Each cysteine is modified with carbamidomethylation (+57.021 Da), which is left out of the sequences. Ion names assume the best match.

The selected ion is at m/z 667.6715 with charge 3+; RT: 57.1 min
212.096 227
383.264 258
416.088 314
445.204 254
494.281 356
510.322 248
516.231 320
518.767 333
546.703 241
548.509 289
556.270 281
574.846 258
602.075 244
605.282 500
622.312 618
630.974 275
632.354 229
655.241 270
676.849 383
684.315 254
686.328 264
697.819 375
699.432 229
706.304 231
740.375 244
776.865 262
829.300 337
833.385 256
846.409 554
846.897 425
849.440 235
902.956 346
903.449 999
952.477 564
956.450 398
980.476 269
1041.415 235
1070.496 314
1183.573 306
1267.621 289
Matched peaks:
m/z 622.31: y5
m/z 849.44: y8 +GGI
m/z 980.48: y9 +M
m/z 697.82: y12++ +HYN
m/z 846.41: y15++ +PTV
m/z 902.96: y16++ +L
m/z 952.48: y17++ +V
m/z 605.28: y5-NH3
Peptide call: PVLPTVHYNMGGIPTNYK, probability 90%
Mods: none; Elemental formula: C92H141N23O25S; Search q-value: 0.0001; Cleavage: one end was not made by the enzyme

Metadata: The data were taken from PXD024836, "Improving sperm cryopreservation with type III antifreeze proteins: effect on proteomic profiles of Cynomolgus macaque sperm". Digestion protease: trypsin. Instrument | timsTOF Pro.